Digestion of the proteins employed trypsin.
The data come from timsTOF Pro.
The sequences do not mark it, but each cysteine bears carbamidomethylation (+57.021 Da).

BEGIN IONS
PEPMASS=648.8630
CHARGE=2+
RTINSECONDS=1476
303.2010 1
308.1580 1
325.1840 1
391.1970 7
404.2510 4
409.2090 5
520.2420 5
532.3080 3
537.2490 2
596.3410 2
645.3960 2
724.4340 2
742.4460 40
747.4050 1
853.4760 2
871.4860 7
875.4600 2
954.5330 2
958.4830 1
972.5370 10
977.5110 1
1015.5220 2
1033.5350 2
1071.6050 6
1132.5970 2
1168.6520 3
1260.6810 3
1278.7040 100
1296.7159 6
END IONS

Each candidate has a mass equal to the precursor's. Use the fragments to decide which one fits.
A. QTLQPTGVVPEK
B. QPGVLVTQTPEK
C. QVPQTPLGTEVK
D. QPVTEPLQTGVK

Pick D, QPVTEPLQTGVK. In terms of matched b and y ions, the counts are 2 for A, 2 for B, 3 for C and 10 for D.

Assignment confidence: 99%
Fragment annotation:
m/z 742.4460: y7
m/z 972.5370: y9
m/z 871.4860: y8
m/z 1296.7159: p
m/z 1071.6050: y10
m/z 409.2090: b4-NH3
m/z 404.2510: y4
m/z 1168.6520: y11
m/z 532.3080: y5
m/z 1033.5350: b10-H2O
m/z 853.4760: y8-H2O
m/z 596.3410: internal PLQTGV
m/z 875.4600: b8-H2O
m/z 954.5330: y9-H2O
m/z 645.3960: y6
m/z 1132.5970: b11-H2O
m/z 724.4340: y7-H2O
m/z 747.4050: b7-H2O
m/z 325.1840: b3
m/z 308.1580: b3-NH3
m/z 303.2010: y3